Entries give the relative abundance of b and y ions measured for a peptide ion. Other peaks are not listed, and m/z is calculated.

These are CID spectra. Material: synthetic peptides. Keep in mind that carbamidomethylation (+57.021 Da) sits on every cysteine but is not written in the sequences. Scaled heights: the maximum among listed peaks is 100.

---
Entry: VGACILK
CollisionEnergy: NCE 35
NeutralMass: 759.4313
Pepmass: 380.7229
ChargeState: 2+
x: [147.113,157.097,228.134,260.197,302.678,331.189,373.281,501.249,533.312,604.349,614.333,661.370]
y: [9.0,17.0,3.0,6.0,3.0,2.0,3.0,4.0,13.0,52.0,13.0,100.0]
assignment: ["y1","b2","b3","y2","y5^2+","y6^2+","y3","b5","y4","y5","b6","y6"]

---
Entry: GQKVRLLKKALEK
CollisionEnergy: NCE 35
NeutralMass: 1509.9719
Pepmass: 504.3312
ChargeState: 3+
x: [147.113,186.087,276.155,285.180,294.689,314.182,341.722,358.737,389.239,398.264,413.251,415.279,460.277,462.311,471.821,526.359,549.872,561.877,569.352,588.372,599.406,618.419,663.453,682.436,682.940,716.466,727.482,795.520,829.551,923.615,1051.710]
y: [2.4,11.0,3.7,6.1,2.4,3.7,4.9,3.7,11.0,7.3,7.3,2.4,24.4,29.3,7.3,17.1,15.9,14.6,6.1,25.6,50.0,45.1,96.3,4.9,100.0,18.3,1.2,15.9,2.4,12.2,3.7]
assignment: ["y1","b2","y2","b5^2+","y5^2+","b3","b6^2+","y6^2+","y3","b7^2+","b4","y7^2+","y4","b8^2+","y8^2+","b9^2+","y9^2+","b10^2+","b5","y5","y10^2+","b11^2+","y11^2+","b6","b12^2+","y6","y12^2+","b7","y7","b8","b9"]

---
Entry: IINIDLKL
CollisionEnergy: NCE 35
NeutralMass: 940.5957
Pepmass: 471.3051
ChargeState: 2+
x: [227.175,244.658,260.197,341.218,358.221,373.281,405.758,414.763,454.302,488.308,569.329,601.392,682.413,715.435,810.508,828.519]
y: [32.0,4.0,5.0,12.0,7.0,14.0,28.0,8.0,17.0,13.0,12.0,11.0,13.0,100.0,18.0,5.0]
assignment: ["b2","y4^2+","y2","b3","y6^2+","y3","b7^2+","y7^2+","b4","y4","b5","y5","b6","y6","b7","y7"]

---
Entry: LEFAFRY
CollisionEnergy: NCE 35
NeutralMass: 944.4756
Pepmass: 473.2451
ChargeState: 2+
x: [182.081,243.134,338.182,352.182,382.708,390.202,461.239,485.251,556.288,608.308,703.356,764.409,832.399]
y: [4.0,47.0,5.0,4.0,7.0,9.0,7.0,17.0,20.0,1.0,100.0,8.0,3.0]
assignment: ["y1","b2","y2","y5^2+","b6^2+","b3","b4","y3","y4","b5","y5","b6","y6"]

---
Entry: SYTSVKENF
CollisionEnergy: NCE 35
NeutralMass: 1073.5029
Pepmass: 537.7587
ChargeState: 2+
x: [166.086,251.103,280.129,333.676,352.150,409.172,412.711,439.182,455.219,494.243,636.335,666.346,723.367,795.388,824.415,909.431]
y: [7.4,38.3,6.2,3.7,18.5,3.7,9.9,4.9,11.1,11.1,17.3,2.5,39.5,8.6,100.0,17.3]
assignment: ["y1","b2","y2","b6^2+","b3","y3","y7^2+","b4","b8^2+","y8^2+","y5","b6","y6","b7","y7","b8"]

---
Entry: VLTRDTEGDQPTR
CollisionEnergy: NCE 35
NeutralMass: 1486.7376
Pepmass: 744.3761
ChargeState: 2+
x: [373.219,470.309,501.278,585.336,638.300,673.326,686.383,802.369,815.426,903.417,987.474,1018.444,1115.533,1313.633]
y: [4.0,2.0,60.0,10.0,2.0,12.0,2.0,1.0,13.0,11.0,100.0,5.0,9.0,2.0]
assignment: ["y3","b4","y4","b5","y11^2+","y6","b6","y7","b7","y8","b9","y9","b10","b12"]

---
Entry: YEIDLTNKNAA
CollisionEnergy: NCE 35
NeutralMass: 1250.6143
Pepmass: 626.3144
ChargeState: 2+
x: [275.135,293.113,403.230,480.261,489.251,517.273,546.272,581.791,618.321,735.356,849.399,977.494,1091.537]
y: [2.0,1.0,5.0,1.0,3.0,12.0,27.0,100.0,14.0,9.0,4.0,7.0,12.0]
assignment: ["y3","b2","y4","y9^2+","b8^2+","y5","b9^2+","b10^2+","y6","b6","b7","b8","b9"]

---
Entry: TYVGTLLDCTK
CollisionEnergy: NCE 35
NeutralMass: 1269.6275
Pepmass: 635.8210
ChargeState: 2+
x: [248.160,265.118,364.187,375.197,408.191,421.208,503.766,522.256,523.218,585.297,748.424,749.386,850.434,863.451,907.455,1006.524,1023.482,1124.529]
y: [3.0,45.0,22.0,1.0,19.0,4.0,35.0,8.0,42.0,3.0,17.0,29.0,15.0,8.0,98.0,100.0,3.0,6.0]
assignment: ["y2","b2","b3","y6^2+","y3","b4","y9^2+","b5","y4","y10^2+","b7","y6","y7","b8","y8","y9","b9","b10"]

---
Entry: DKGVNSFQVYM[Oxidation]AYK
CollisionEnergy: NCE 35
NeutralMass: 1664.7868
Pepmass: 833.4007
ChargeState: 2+
x: [310.176,381.213,400.219,514.262,528.249,601.294,691.312,748.362,760.348,775.887,790.380,876.421,918.439,975.489,1065.507,1138.553,1152.539,1266.582,1285.588,1356.625,1365.651,1422.672,1519.689]
y: [10.5,15.8,15.8,10.5,15.8,10.5,57.9,15.8,5.3,100.0,31.6,10.5,36.8,26.3,36.8,15.8,42.1,73.7,10.5,10.5,10.5,42.1,10.5]
assignment: ["y2","y3","b4","b5","y4","b6","y5","b7","b13^2+","y13^2+","y6","b8","y7","b9","y8","b10","y9","y10","b11","b12","y11","y12","b13"]

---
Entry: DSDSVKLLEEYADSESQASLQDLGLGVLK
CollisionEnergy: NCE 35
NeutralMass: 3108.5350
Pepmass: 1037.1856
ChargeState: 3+
x: [359.265,416.287,504.194,529.371,586.392,671.390,675.825,699.476,714.906,733.338,745.373,776.854,779.428,814.503,822.944,841.376,858.457,880.457,884.892,915.976,942.562,948.921,984.439,987.499,997.507,1027.955,1055.646,1062.029,1084.498,1116.542,1126.550,1142.678,1148.527,1183.092,1206.040,1213.715,1239.634,1262.582,1279.605,1291.093,1303.682,1341.774,1347.635,1350.642,1376.146,1396.732,1425.680,1428.806,1465.669,1482.222,1552.701,1557.848,1644.880,1681.744,1759.907,1768.776,1967.872]
y: [8.0,29.0,6.0,15.0,56.0,5.0,5.0,22.0,6.0,4.0,9.0,8.0,2.0,62.0,2.0,7.0,21.0,6.0,8.0,6.0,74.0,17.0,100.0,14.0,3.0,2.0,31.0,6.0,22.0,17.0,7.0,95.0,34.0,3.0,29.0,44.0,2.0,80.0,16.0,23.0,2.0,9.0,55.0,18.0,49.0,2.0,51.0,14.0,13.0,38.0,5.0,3.0,1.0,10.0,2.0,2.0,2.0]
assignment: ["y3","y4","b5","y5","y6","y13^2+","b12^2+","y7","y14^2+","b13^2+","b7","b14^2+","y15^2+","y8","y16^2+","b15^2+","b8","y17^2+","b16^2+","y18^2+","y9","b17^2+","b18^2+","b9","y19^2+","b19^2+","y10","y20^2+","b20^2+","b10","y21^2+","y11","b21^2+","y22^2+","b22^2+","y12","y23^2+","b23^2+","b11","b24^2+","y24^2+","y13","b25^2+","b12","b26^2+","y26^2+","b27^2+","y14","b13","b28^2+","b14","y15","y16","b15","y17","b16","b18"]

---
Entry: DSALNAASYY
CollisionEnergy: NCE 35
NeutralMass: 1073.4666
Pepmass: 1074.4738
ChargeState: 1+
x: [387.187,501.230,503.214,572.267,574.251,643.305,688.294,730.337,801.378,872.415,893.400]
y: [1.0,3.0,1.0,12.0,3.0,29.0,8.0,25.0,4.0,2.0,100.0]
assignment: ["b4","b5","y4","b6","y5","b7","y6","b8","y7","y8","b9"]